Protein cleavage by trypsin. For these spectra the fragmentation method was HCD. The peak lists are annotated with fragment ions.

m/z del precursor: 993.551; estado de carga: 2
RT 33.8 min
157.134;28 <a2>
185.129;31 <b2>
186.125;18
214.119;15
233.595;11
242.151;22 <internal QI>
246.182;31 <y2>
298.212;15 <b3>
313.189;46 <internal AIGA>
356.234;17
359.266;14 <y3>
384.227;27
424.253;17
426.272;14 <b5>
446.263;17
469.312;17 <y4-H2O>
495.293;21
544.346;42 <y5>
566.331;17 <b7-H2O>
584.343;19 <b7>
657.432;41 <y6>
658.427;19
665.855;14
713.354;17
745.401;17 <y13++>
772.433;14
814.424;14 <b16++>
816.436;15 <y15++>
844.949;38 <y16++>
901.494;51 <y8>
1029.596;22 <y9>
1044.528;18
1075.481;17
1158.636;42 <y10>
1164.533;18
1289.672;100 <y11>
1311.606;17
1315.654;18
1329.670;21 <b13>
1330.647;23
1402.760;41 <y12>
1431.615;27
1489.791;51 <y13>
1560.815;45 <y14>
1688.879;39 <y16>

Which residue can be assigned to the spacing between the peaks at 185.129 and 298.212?
A difference of 113.083 is observed; it matches leucine or isoleucine (L/I), residue mass 113.084.

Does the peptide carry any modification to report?
No modifications to list.

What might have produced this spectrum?
IAIGAASIMEKEDIGQIVK, probability 0.99

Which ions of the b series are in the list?
b2, b3, b5, b7, b13 and b16.

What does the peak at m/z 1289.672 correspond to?
m/z 1289.672 is assigned as y11, that is, the last 11 residues (MEKEDIGQIVK), charge 1+.

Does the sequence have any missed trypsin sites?
1 found, after K11.

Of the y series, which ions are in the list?
y2, y3, y5, y6, y8, y9, y10, y11, y12, y13, y14, y15 and y16.